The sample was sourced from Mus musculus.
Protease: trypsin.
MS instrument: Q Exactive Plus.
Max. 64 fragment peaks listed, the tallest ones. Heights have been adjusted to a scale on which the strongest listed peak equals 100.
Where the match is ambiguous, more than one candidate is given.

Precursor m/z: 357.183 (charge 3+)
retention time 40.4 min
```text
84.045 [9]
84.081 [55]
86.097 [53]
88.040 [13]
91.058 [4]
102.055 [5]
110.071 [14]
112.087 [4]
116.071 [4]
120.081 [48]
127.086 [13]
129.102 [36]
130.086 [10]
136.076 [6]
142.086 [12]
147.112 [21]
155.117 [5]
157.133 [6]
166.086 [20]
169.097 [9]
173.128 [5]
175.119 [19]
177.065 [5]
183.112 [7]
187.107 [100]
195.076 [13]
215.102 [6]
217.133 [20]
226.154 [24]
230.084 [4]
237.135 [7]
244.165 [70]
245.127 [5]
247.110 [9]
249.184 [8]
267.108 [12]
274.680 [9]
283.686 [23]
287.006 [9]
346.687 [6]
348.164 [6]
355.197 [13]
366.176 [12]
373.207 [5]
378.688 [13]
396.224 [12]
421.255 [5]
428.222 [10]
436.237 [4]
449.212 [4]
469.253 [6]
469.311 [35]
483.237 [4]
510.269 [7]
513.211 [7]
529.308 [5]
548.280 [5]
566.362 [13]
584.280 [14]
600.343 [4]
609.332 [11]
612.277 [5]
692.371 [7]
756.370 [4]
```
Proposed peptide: DVVM(ox)VHEPK [0.99]
Modifications: oxidation on M4 | Share of listed intensity explained: 52% | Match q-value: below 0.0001 | From protein: Kinesin-like protein KIF2A (Kif2a, P28740) | Residues: 251-259 | Organism: Mus musculus
Fragment matches: 84.045 (imm E-H2O), 84.081 (imm K-NH3), 88.040 (a1), 102.055 (imm E), 110.071 (imm H), 129.102 (y1-H2O), 130.086 (y1-NH3), 147.112 (y1), 187.107 (y3++), 215.102 (b2), 226.154 (y2-H2O), 244.165 (y2), 346.687 (y6-CH4SO++), 348.164 (int VHE-H2O), 355.197 (y3-H2O), 366.176 (int VHE), 373.207 (y3), 378.688 (y6++), 396.224 (y7-CH4SO++), 428.222 (y7++), 483.237 (int VM(ox)VH), 510.269 (y4), 513.211 (int M(ox)VHE), 609.332 (y5), 692.371 (y6-CH4SO), 756.370 (y6)